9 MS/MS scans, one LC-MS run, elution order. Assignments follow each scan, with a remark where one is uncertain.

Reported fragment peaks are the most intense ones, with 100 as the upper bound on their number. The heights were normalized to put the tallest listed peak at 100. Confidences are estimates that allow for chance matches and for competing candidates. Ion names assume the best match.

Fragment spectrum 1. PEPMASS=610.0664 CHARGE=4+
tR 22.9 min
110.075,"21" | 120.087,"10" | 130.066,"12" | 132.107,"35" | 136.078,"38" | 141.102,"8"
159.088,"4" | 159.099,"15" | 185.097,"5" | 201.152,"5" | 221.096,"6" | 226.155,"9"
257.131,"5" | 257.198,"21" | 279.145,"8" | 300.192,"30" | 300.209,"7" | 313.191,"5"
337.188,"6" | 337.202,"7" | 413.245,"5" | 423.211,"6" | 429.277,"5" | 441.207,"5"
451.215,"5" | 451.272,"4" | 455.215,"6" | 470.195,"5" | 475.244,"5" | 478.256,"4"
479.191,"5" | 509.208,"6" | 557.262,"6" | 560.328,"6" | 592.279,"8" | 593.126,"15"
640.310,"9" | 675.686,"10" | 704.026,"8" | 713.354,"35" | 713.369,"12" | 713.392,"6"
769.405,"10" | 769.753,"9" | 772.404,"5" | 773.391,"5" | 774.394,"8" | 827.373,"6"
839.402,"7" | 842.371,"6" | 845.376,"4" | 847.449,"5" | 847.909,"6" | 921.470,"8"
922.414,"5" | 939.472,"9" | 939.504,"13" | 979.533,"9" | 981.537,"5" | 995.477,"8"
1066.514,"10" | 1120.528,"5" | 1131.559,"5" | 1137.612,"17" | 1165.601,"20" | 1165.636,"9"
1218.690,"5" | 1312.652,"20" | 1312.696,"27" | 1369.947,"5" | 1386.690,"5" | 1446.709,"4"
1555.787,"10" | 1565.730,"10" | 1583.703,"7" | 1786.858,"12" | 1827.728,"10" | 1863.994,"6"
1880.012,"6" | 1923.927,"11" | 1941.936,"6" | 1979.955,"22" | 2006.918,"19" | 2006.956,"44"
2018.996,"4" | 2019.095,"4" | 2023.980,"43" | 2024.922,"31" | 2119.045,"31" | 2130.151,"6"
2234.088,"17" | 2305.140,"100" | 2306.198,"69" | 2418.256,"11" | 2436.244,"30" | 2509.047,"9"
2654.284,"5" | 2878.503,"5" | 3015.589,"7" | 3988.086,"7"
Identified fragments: 300.19 [y3 +PAL]; 939.50 [y10]; 313.19 [b3 +SPK]; 773.39 [b7]; 1165.60 [b10 +RHV]; 1312.70 [b11 +F]; 1555.79 [b13 +WG]; 1786.86 [b16 +SGS]; 1923.93 [b17 +H]; 713.35 [b19(3+) +TL]; 921.47 [y10-H2O]; 2006.96 [b18-H2O]; 1137.61 [a10]
First choice: SPKESPFRHVFWGSGSHTLPAL (0.90)
Intensity explained: 19%; Bond coverage: 9 of 21

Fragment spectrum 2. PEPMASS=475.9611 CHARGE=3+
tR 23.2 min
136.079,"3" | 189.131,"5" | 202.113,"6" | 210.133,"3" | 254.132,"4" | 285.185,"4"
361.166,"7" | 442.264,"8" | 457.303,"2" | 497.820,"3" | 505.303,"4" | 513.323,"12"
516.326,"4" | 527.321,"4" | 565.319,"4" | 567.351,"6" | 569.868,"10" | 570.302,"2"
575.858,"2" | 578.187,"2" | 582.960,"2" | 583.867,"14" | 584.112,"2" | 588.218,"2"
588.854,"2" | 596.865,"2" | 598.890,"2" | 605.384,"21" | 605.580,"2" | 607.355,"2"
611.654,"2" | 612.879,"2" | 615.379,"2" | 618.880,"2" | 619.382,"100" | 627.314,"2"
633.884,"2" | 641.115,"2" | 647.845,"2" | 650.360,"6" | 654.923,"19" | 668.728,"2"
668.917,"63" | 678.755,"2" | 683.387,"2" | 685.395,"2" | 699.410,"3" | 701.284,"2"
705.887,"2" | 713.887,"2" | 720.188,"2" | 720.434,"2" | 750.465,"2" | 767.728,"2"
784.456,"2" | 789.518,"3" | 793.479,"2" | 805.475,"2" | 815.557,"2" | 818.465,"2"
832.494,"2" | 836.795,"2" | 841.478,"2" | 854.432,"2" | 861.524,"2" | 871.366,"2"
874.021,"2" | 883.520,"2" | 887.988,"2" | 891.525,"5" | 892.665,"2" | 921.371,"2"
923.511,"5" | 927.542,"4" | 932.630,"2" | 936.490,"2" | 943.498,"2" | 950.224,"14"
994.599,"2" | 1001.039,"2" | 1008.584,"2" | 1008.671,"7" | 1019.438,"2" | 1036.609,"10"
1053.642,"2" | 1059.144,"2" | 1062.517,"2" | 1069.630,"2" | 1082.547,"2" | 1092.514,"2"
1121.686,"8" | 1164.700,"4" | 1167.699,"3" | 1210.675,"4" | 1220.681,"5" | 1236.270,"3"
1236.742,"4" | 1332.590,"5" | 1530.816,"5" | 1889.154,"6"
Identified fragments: 607.36 [y12(2+)]; 516.33 [b4]; 883.52 [b8]; 442.26 [b8(2+)]; 1053.64 [b10 +GL]; 527.32 [b10(2+)]; 583.87 [b11(2+) +L]; 619.38 [b12(2+) +A]; 668.92 [b13(2+) +V]; 923.51 [b9-NH3]; 1036.61 [b10-NH3]
First choice: VLFRGGPRGLLAVA (0.99)
Intensity explained: 40%; Bond coverage: 7 of 13

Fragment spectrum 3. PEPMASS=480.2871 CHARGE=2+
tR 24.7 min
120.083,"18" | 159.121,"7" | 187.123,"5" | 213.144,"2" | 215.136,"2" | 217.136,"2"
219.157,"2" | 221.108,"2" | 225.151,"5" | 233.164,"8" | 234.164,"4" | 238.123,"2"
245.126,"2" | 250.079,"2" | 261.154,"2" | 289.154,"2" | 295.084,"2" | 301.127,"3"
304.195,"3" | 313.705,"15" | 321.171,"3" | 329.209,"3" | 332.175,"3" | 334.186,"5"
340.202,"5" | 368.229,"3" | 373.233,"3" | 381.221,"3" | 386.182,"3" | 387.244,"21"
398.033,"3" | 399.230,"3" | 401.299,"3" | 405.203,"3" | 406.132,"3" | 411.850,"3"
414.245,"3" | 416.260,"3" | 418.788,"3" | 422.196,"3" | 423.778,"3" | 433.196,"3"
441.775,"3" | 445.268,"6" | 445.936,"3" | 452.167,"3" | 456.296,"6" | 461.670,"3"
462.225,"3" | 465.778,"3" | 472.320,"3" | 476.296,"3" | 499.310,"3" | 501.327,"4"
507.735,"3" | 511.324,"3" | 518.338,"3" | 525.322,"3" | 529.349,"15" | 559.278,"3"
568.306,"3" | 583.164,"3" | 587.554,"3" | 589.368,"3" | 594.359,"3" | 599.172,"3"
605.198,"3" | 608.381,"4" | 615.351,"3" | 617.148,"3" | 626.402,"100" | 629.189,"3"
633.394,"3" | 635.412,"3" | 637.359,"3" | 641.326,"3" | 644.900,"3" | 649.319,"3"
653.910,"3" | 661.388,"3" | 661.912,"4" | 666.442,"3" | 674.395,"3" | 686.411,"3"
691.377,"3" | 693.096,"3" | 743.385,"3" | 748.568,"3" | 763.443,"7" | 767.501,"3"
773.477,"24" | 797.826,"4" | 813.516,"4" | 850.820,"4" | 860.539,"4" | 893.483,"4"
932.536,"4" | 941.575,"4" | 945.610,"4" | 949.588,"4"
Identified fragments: 472.32 [y4]; 529.35 [y5 +G]; 626.40 [y6 +P]; 313.71 [y6(2+)]; 773.48 [y7 +F]; 387.24 [y7(2+)]; 559.28 [b6]; 120.08 [immonium F]
First choice: SVFPGARLL (0.90)
Intensity explained: 40%; Bond coverage: 5 of 8

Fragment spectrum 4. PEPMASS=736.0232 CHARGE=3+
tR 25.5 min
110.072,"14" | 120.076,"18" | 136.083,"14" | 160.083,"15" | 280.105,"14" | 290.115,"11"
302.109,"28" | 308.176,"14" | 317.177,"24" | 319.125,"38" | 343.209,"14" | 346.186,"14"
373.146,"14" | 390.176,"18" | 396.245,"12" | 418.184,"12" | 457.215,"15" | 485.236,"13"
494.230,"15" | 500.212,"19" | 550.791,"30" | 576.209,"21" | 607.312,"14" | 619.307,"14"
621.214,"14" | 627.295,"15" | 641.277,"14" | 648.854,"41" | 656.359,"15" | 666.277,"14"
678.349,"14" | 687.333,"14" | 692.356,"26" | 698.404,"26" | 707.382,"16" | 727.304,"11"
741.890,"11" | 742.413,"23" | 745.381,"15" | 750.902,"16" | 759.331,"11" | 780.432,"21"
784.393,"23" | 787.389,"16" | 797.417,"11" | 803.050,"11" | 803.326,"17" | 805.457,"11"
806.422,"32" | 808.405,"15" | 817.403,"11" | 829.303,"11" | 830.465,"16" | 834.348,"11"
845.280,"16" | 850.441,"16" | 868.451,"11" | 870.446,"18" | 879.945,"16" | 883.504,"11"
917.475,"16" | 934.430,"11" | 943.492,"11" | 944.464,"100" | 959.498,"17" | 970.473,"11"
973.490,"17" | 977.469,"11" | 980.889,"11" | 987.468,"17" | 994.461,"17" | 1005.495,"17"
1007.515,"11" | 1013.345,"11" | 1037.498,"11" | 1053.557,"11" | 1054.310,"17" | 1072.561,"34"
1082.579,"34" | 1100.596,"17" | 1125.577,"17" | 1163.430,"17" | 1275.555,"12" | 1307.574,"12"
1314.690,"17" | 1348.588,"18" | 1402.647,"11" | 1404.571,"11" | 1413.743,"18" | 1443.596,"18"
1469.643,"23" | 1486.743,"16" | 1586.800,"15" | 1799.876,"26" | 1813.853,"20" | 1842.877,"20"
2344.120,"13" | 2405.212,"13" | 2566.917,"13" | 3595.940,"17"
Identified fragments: 692.36 [b6]; 987.47 [b9 +AHS]; 550.79 [b10(2+) +I]; 1314.69 [b12 +LT]; 1413.74 [b13 +V]; 707.38 [b13(2+)]; 750.90 [b14(2+) +S]; 879.95 [b16(2+) +EE]; 944.46 [b17(2+) +E]; 1037.50 [b18(2+) +W]; 302.11 [y2-NH3]; 745.38 [b7-H2O]; 485.24 [b9-H2O(2+)]; 648.85 [b12-H2O(2+)]; 741.89 [b14-H2O(2+)]; 806.42 [b15-H2O(2+)]; 110.07 [immonium H]
First choice: APGRYFAHSILTVSEEEWN (0.99)
Intensity explained: 24%; Bond coverage: 9 of 18

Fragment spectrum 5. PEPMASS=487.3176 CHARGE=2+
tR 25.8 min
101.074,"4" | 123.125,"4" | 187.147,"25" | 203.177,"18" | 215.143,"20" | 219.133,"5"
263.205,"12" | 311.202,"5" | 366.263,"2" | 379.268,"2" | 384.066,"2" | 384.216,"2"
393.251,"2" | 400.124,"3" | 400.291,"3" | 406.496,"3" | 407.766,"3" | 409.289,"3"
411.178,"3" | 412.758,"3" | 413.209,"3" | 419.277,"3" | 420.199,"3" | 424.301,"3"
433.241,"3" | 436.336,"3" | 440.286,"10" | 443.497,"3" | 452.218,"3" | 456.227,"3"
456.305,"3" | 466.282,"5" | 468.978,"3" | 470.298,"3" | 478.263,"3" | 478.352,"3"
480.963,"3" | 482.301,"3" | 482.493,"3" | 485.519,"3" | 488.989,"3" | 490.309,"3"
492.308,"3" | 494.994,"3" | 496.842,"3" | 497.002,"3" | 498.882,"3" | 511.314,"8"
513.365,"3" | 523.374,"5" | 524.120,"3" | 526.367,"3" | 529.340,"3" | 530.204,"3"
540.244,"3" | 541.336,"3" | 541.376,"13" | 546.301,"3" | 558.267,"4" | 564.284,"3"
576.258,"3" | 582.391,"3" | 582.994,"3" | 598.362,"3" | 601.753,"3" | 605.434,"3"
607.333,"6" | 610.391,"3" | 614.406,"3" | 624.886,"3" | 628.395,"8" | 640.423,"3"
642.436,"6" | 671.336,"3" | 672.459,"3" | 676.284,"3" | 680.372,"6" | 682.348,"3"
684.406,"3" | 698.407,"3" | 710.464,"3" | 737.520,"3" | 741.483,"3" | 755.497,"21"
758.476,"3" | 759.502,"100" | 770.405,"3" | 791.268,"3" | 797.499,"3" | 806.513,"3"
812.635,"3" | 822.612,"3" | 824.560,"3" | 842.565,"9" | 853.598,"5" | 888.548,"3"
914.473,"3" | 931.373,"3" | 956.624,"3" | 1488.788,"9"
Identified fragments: 219.13 [y2 +SI]; 672.46 [y6]; 759.50 [y7 +S]; 215.14 [b2 +TI]; 529.34 [b5 +SKV]; 755.50 [b7 +LL]; 526.37 [y5-H2O]; 741.48 [y7-H2O]; 511.31 [b5-H2O]; 412.76 [b8-H2O(2+)]; 187.15 [a2]
First choice: TISKVLLSI (0.25); or anything else (0.75)

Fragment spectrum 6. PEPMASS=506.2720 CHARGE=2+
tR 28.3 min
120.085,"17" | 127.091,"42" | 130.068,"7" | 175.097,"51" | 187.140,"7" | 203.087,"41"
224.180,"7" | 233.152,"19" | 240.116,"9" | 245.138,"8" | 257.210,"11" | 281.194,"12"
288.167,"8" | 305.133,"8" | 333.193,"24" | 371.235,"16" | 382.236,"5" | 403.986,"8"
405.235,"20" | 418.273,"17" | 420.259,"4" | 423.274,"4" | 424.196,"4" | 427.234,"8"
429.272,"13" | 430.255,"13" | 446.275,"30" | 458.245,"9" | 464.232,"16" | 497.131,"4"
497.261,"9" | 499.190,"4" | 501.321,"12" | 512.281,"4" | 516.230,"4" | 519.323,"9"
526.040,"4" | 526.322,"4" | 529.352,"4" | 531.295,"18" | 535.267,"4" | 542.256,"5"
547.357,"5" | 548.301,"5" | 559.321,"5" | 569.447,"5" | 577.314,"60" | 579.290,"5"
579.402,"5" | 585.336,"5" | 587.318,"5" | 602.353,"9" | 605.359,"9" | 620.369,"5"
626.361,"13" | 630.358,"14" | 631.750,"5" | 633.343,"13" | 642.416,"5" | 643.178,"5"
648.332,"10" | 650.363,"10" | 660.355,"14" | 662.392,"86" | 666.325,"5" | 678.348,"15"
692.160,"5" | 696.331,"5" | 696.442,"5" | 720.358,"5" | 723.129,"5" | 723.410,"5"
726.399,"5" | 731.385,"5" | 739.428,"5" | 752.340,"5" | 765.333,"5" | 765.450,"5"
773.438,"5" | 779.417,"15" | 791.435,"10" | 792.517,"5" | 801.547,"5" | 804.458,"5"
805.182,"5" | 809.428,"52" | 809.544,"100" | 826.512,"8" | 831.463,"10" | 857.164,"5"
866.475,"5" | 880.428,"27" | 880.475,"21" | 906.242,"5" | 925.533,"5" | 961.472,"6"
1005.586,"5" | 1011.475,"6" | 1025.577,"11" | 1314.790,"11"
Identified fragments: 233.15 [y2 +TI]; 605.36 [y5 +KLM]; 662.39 [y6 +G]; 405.24 [y7(2+) +F]; 203.09 [b2 +AM]; 535.27 [b5 +FGK]; 880.43 [b8 +LMT]; 791.44 [y7-H2O]; 497.26 [parent-H2O(2+)]
First choice: AMFGKLMTI (0.75); or anything else (0.25)

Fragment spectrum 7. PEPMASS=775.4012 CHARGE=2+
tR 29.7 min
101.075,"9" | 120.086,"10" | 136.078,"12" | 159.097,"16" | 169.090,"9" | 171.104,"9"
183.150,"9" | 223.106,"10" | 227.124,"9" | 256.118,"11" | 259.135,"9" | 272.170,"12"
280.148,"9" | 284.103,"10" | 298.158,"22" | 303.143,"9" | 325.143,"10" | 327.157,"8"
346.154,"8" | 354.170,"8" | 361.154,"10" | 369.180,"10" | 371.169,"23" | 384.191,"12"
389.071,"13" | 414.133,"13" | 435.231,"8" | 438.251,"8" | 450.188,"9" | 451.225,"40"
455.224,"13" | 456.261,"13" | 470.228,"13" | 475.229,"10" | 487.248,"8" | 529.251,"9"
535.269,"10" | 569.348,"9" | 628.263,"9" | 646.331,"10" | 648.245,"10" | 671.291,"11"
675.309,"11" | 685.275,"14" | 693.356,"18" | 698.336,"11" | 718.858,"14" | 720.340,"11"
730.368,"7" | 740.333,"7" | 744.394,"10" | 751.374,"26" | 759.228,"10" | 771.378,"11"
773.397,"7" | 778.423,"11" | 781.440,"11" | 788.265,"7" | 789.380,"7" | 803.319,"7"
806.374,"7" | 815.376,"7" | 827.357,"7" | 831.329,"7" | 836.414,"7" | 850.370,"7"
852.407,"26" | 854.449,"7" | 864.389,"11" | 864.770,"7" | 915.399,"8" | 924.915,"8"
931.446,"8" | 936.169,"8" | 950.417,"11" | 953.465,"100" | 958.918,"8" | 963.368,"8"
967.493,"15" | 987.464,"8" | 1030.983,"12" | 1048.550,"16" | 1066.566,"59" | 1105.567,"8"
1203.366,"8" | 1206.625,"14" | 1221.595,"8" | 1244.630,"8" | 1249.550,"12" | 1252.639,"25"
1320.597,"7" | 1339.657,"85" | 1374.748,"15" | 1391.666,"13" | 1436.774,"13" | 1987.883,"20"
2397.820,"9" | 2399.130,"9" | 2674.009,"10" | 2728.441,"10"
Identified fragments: 751.37 [y6]; 852.41 [y7 +T]; 953.47 [y8 +T]; 1066.57 [y9 +L]; 1252.64 [y10 +W]; 1339.66 [y11 +S]; 718.86 [y12(2+) +P]; 1048.55 [y9-H2O]; 693.36 [b12-NH3(2+)]; 183.15 [a2]; 371.17 [internal PSW]; 136.08 [immonium Y]
First choice: LPSWLTTGNYRIE (0.99)
Intensity explained: 31%; Bond coverage: 7 of 12

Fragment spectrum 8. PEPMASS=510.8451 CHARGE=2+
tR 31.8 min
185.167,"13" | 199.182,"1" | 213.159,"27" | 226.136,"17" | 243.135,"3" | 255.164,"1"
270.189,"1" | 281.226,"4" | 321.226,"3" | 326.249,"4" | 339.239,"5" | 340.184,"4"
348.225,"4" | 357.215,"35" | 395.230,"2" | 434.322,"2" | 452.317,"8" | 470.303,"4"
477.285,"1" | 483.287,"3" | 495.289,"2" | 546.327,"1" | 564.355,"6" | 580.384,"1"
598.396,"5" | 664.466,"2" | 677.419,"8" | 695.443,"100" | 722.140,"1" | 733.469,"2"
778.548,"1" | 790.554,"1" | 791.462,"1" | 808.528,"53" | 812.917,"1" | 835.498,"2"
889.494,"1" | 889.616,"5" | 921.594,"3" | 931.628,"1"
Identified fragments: 357.22 [y3 +PQL]; 470.30 [y4 +L]; 598.40 [y5 +K]; 695.44 [y6 +P]; 348.23 [y6(2+)]; 808.53 [y7 +I]; 213.16 [b2 +VL]; 326.25 [b3 +I]; 664.47 [b6 +PKL]; 243.14 [y2-NH3]; 340.18 [y3-NH3]; 185.17 [a2]; 339.24 [internal IPK]
First choice: VLIPKLPQL (0.95)
Intensity explained: 76%; Bond coverage: 5 of 8

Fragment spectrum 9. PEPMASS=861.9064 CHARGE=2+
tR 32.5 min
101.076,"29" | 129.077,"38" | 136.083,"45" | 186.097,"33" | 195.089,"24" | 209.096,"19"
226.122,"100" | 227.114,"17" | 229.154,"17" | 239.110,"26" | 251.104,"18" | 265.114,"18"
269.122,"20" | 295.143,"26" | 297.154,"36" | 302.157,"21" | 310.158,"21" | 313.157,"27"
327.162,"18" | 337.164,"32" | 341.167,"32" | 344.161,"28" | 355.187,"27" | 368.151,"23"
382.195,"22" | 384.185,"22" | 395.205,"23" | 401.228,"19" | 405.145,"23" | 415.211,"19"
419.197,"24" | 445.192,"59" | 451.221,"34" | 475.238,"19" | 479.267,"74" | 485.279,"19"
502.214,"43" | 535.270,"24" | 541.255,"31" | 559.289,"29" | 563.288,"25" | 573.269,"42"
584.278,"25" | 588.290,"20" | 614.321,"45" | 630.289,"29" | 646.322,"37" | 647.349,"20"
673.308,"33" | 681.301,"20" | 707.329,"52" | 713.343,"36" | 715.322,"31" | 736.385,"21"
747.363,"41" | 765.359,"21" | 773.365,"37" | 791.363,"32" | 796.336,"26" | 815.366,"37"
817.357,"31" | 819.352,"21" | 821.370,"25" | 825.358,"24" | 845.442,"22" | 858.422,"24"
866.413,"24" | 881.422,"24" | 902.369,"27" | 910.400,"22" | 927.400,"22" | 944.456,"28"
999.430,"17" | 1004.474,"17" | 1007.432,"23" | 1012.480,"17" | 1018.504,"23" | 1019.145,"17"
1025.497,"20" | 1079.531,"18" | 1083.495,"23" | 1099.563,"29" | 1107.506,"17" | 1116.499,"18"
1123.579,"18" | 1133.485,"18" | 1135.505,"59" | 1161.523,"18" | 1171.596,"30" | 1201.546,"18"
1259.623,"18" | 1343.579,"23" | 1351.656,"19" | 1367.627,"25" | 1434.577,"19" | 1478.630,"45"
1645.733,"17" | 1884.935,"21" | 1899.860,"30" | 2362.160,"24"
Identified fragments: 475.24 [y4]; 791.36 [b7]; 1007.43 [b9 +SE]; 1135.51 [b10 +Q]; 1478.63 [b13 +LDD]; 541.26 [b5-H2O]; 673.31 [b12-H2O(2+)]
First choice: SDLKDMTSEQLDDIL (0.90)
Intensity explained: 9%; Bond coverage: 5 of 14

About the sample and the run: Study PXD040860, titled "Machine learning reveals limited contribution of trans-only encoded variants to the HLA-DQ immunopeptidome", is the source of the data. Sample source (organism): Homo sapiens. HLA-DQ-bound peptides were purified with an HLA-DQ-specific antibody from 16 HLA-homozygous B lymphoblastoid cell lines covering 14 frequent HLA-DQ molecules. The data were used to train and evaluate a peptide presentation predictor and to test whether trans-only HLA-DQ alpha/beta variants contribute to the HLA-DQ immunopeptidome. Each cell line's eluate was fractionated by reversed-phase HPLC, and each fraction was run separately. The sample: run type: fraction series; strain: IHW09093; material: HLA-homozygous B lymphoblastoid cells; medium: RPMI with 15% fetal bovine serum and sodium pyruvate; extract: HLA-DQ-bound peptides (SPVL3 antibody affinity eluate); fraction: RP-HPLC fraction 24. The experiment did not involve protease digestion of the sample. The instrument in this experiment was TripleTOF 5600.